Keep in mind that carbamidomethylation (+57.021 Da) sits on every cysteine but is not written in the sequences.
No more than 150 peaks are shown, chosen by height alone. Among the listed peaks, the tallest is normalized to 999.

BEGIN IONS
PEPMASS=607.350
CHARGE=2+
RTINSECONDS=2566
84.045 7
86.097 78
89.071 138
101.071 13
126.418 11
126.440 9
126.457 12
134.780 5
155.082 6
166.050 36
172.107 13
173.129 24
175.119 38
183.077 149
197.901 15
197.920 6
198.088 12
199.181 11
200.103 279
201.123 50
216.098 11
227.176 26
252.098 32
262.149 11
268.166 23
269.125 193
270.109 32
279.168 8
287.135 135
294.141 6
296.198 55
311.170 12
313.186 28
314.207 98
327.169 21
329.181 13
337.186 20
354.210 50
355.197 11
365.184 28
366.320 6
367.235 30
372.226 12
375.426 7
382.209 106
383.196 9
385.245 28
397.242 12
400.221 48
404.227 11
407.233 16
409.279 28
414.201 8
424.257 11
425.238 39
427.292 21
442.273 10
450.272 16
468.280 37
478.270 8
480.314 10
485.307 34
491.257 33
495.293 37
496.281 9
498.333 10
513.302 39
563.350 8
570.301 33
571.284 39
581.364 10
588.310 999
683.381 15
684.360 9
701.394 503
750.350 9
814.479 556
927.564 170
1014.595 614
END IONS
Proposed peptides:
1. AQSLLLPSAASR, probability 99%
PTMs: none | Chemical formula: C52H92N16O17 | Calculated monoisotopic mass: 1212.6826 Da | Share of listed intensity explained: 86% | Bond coverage: 9 of 11 | From protein: Nicotinamide-nucleotide adenylyltransferase (SMACR_08788, A0A8S8ZFN5) | Species: Sordaria macrospora | Precursor neutral mass: 1212.685 Da | Residues whose order the peaks leave open: A1-Q2
Fragment annotation: y6 at 588.310, y10 at 1014.595, y8 at 814.479, y7 at 701.394, b2 at 200.103, b3-H2O at 269.125, y9 at 927.564, b2-NH3 at 183.077, b3 at 287.135, b4-H2O at 382.209, internal SLL at 314.207, imm. L/I at 86.097, internal SLL-H2O at 296.198, internal SL at 201.123, b4 at 400.221, b5 at 513.302, y6-NH3 at 571.284, y1 at 175.119, b5-H2O at 495.293, a5 at 485.307, y6-H2O at 570.301, y5 at 491.257, b3-NH3 at 270.109, internal LL at 227.176, internal SL-CO at 173.129, internal PSAA at 327.169, internal SLLL at 427.292, y7-H2O at 683.381, a2 at 172.107, internal QSL at 329.181, imm. Q at 101.071, internal QSL-H2O at 311.170, a4 at 372.226, internal QS-H2O at 198.088, y2 at 262.149, y4 at 404.227, internal QS at 216.098, internal LL-CO at 199.181, b4-NH3 at 383.196, b5-NH3 at 496.281, internal PSAAS at 414.201, imm. Q-NH3 at 84.045

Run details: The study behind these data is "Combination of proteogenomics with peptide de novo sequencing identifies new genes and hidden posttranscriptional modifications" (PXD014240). The sample originates from Sordaria macrospora. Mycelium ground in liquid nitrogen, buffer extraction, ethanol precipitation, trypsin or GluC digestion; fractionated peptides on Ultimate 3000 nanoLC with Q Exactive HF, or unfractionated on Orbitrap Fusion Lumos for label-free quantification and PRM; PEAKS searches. Experimental condition: strain: R19027 (wild type); genotype: wild type; genome: PRJNA391581; material: mycelium; time: 7 days; medium: BMM liquid medium; method: trypsin digestion, pH 8. Cleavage enzyme: trypsin.